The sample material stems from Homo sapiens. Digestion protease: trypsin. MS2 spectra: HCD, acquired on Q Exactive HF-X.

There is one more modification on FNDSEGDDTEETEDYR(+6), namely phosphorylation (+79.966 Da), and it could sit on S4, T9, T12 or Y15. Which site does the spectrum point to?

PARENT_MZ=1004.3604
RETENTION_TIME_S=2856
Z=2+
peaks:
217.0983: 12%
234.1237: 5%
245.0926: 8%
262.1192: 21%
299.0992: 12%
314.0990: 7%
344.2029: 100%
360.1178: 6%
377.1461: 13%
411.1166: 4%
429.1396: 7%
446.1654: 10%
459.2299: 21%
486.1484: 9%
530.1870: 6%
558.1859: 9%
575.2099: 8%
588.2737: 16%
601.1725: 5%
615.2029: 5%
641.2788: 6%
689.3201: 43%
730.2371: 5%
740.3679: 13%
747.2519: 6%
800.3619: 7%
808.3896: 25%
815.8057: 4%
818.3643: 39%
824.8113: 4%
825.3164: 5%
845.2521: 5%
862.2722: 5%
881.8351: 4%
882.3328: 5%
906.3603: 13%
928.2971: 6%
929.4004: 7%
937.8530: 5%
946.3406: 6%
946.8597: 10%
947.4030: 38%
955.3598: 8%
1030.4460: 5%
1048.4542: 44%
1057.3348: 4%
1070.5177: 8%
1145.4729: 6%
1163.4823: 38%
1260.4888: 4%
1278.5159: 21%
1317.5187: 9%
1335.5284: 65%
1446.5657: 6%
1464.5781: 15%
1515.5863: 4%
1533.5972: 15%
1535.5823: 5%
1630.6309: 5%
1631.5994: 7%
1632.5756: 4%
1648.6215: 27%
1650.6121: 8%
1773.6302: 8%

Answer: S4 (FNDS(ph)EGDDTEETEDYR(+6)). Checked against y8 at 1048.4542, y9 at 1163.4823 and y11 at 1335.5284: S4 fits, no fit for T9. For y5 at 689.3201, y8 at 1048.4542 and y11 at 1335.5284, S4 gives a match and placement on T12 gives none. Putting the modification on S4 matches y2 at 344.2029, y8 at 1048.4542 and y11 at 1335.5284; putting it on Y15 does not.

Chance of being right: 0.99
Peak labels: 234.12 a2, 245.09 b2-NH3, 262.12 b2, 344.20 y2, 360.12 b3-NH3, 377.15 b3, 446.17 b4-H3PO4, 459.23 y3, 575.21 b5-H3PO4, 588.27 y4, 689.32 y5, 818.36 y6, 824.81 y14-H3PO4²⁺, 825.32 y14-H3PO4²⁺ M+1, 881.84 y15-H3PO4²⁺, 882.33 y15-H3PO4²⁺ M+1, 929.40 y7-H2O, 947.40 y7, 1030.45 y8-H2O, 1048.45 y8, 1145.47 y9-H2O, 1163.48 y9, 1260.49 y10-H2O, 1278.52 y10, 1317.52 y11-H2O, 1335.53 y11, 1446.57 y12-H2O, 1464.58 y12, 1533.60 y13-H3PO4, 1648.62 y14-H3PO4